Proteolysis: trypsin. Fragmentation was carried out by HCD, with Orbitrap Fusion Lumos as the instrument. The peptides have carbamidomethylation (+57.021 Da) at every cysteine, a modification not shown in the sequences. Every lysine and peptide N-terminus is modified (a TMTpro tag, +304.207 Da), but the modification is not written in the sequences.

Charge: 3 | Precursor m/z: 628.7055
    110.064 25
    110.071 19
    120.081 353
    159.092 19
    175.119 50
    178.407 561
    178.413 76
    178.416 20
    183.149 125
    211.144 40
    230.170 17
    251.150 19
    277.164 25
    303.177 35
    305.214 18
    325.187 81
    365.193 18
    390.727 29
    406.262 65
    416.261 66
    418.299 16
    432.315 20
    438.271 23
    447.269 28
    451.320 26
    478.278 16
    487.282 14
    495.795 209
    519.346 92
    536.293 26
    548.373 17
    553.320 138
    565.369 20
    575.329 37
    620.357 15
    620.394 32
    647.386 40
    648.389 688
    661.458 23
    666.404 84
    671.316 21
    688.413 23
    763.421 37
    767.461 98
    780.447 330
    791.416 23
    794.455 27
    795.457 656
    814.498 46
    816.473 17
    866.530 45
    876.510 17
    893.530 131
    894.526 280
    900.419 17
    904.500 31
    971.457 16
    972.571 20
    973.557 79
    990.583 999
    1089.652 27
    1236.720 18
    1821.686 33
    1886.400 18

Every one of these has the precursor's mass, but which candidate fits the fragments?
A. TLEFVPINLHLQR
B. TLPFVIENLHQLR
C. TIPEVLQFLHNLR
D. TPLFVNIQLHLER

Which one? A, TLEFVPINLHLQR. Matches (b and y ions) = 19 for A, 9 for B, 3 for C and 4 for D.

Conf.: confident
What each peak is:
110.071 immonium H
120.081 immonium F
175.119 y1
183.149 internal PI-CO
211.144 internal PI
251.150 internal LH
277.164 y4^2+
303.177 y2
305.214 whole tag
325.187 internal PIN
365.193 internal NLH
390.727 y6^2+
406.262 b1
416.261 y3
438.271 internal PINL
447.269 y7^2+
478.278 internal INLH
487.282 y8-NH3^2+
495.795 y8^2+
519.346 b2
536.293 y4-NH3
553.320 y4
575.329 internal PINLH
620.394 a3
648.389 b3
666.404 y5
688.413 internal PINLHL
763.421 y6-NH3
767.461 a4
780.447 y6
795.457 b4
866.530 a5
876.510 b5-H2O
893.530 y7
894.526 b5
990.583 y8
1089.652 y9
1236.720 y10